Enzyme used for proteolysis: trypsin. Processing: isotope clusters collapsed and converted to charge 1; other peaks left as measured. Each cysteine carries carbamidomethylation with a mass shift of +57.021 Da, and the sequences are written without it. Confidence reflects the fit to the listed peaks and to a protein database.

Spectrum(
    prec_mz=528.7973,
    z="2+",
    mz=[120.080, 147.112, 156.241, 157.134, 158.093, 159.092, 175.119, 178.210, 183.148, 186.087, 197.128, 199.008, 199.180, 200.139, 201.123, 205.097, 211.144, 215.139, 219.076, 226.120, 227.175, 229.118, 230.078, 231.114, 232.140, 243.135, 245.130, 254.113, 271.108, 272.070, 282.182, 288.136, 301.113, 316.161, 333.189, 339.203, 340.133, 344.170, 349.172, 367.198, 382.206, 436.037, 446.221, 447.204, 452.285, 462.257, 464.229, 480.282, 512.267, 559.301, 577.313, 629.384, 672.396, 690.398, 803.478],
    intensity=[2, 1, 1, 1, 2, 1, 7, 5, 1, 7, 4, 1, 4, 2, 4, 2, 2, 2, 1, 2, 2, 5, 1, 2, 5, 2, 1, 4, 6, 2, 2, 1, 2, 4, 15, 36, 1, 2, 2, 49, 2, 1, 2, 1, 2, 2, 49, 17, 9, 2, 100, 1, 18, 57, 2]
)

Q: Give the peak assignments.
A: 175.119 (y1), 232.140 (y2), 333.189 (y3), 464.229 (y4), 577.313 (y5), 690.398 (y6), 803.478 (y7), 254.113 (b3), 367.198 (b4), 480.282 (b5), 158.093 (y1-NH3), 316.161 (y3-NH3), 446.221 (y4-H2O), 447.204 (y4-NH3), 559.301 (y5-H2O), 226.120 (a3), 339.203 (a4), 452.285 (a5), 199.180 (internal-LL-CO), 227.175 (internal-LL), 245.130 (internal-LM)

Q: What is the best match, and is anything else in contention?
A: {"[-17.0265]-QAALLLMTGR": "99%"}

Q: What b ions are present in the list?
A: b3, b4 and b5.

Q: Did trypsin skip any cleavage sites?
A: The peptide contains none.

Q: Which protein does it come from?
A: Serine/arginine repetitive matrix protein 2-like (LOC113508830, A0A7E5X5N9, Trichoplusia ni), residues 299 to 308.